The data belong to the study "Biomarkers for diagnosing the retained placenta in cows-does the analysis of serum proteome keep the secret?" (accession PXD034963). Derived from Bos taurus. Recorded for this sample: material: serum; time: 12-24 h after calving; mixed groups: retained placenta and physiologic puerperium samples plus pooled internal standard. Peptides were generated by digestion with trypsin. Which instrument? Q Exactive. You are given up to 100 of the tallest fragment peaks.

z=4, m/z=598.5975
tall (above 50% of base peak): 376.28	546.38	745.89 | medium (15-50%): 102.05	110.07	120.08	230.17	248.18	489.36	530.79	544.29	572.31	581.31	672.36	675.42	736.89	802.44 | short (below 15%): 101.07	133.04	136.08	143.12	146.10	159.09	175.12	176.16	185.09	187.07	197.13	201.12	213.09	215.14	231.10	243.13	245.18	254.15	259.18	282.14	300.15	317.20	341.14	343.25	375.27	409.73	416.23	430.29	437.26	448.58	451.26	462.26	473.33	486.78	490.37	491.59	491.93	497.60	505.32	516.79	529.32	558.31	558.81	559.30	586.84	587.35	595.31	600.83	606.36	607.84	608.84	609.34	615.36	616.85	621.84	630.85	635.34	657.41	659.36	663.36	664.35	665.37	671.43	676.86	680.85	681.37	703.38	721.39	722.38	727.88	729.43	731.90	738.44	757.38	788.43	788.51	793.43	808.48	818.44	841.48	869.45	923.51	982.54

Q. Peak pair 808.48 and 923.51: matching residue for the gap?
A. Subtraction gives 115.03, which matches the residue mass of aspartate (D) (115.03).

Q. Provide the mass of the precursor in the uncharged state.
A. From (m/z − 1.00728) × 4 we get 2390.361 Da.

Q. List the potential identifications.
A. [TMT6plex]-LSLGAHDHTVTEILEGLK[TMT6plex]
Confidence in the match: 0.99
Not ruled out: n/a

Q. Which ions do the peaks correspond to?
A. 376.28 y1, 489.36 y2, 245.18 y2++, 546.38 y3, 675.42 y4, 788.51 y5, 343.25 b1, 430.29 b2, 671.43 b5, 808.48 b6, 923.51 b7, 462.26 b7++, 530.79 b8++, 581.31 b9++, 630.85 b10++, 681.37 b11++, 745.89 b12++, 497.60 b12+++, 802.44 b13++, 657.41 y4-H2O, 572.31 b9-H2O++, 621.84 b10-H2O++, 672.36 b11-H2O++, 736.89 b12-H2O++, 793.43 b13-H2O++, 187.07 internal EG, 201.12 internal SL, 213.09 internal TE-H2O, 215.14 internal EI-CO, 231.10 internal TE, 243.13 internal EI, 282.14 internal LEG-H2O, 300.15 internal LEG, 102.05 immonium E, 110.07 immonium H, 230.17 cleaved tag

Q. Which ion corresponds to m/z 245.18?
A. The identity of the m/z 245.18 peak is y2++: the last 2 residues (LK), charge 2+.